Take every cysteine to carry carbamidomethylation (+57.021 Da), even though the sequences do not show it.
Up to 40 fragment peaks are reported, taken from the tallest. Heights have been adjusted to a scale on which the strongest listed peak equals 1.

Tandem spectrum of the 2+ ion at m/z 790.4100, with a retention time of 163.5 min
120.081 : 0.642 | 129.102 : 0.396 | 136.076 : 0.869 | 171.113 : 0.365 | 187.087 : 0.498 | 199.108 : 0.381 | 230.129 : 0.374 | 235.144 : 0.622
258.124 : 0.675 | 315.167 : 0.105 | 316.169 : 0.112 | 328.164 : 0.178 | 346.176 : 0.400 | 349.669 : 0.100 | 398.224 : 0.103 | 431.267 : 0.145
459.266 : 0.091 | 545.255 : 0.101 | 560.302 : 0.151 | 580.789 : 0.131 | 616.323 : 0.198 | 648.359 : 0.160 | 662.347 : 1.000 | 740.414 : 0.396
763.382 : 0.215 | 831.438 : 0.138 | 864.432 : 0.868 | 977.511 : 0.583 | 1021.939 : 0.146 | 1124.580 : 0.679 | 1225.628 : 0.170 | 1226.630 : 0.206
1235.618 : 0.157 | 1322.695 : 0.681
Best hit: AWPTFITDIVDSSK - 0.90
Modified residues: none
Calculated monoisotopic mass: 1578.7930 Da
Precursor mass error: +7.9 ppm
Intensity explained: 58%
Species: Caenorhabditis elegans
Measured neutral mass: 1578.805 Da
Fragment ions:
- 120.081: F immonium
- 129.102: y1-H2O
- 171.113: internal PT-CO
- 199.108: internal PT
- 230.129: a2
- 258.124: b2
- 328.164: internal PTF-H2O
- 346.176: internal PTF
- 648.359: y6
- 763.382: y7
- 864.432: y8
- 977.511: y9
- 1124.580: y10
- 1225.628: y11
- 1226.630: y11 iso1
- 1322.695: y12

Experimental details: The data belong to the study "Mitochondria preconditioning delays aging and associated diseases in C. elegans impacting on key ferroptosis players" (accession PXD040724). Species: Caenorhabditis elegans. The sample: material: whole worms; extract: tryptic digest of worm lysate. The digesting enzyme was trypsin. Measurements were performed with Q Exactive as the instrument.